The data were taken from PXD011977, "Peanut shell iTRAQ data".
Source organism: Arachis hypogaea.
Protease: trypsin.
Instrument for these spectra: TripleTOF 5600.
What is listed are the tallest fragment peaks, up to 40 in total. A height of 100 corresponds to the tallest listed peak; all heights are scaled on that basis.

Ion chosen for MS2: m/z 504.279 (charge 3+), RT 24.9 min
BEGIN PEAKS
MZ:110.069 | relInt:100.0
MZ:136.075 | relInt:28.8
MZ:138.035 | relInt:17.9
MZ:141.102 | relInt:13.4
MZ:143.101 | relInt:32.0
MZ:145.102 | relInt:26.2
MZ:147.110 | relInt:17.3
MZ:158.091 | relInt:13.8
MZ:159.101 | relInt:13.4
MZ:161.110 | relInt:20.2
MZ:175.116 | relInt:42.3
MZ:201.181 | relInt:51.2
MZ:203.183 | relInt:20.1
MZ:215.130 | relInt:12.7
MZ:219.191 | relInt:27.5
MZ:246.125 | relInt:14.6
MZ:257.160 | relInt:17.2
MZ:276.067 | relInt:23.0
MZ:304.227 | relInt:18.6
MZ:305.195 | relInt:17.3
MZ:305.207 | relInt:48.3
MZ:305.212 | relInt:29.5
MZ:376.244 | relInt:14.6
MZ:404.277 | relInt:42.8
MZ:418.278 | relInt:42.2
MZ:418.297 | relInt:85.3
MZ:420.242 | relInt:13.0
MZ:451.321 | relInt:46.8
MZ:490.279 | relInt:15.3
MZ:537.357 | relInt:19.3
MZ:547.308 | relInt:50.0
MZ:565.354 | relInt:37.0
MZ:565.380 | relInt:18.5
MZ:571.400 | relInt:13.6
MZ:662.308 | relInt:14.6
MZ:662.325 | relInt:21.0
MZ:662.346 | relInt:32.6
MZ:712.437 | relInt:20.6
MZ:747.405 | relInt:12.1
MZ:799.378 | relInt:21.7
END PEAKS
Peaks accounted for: [(175.116, "y1 +R"), (547.308, "y4 +C[+57.0215]LV"), (662.325, "y5 +D"), (799.378, "y6 +H"), (418.297, "b1 +[+304.2054]-L"), (565.354, "b2 +F"), (712.437, "b3 +F"), (158.091, "y1-NH3"), (257.160, "y2-NH3"), (537.357, "a2"), (110.069, "H immonium"), (305.212, "whole tag")]
Plausible peptides: {"[+304.2054]-LFFHDC[+57.0215]LVR": "high"}
Mods: an iTRAQ 8-plex tag on the N-terminus and carbamidomethylation on C6
Chemical formula: C63[13C]7H107N18[15N]O16S
Explained intensity: 41%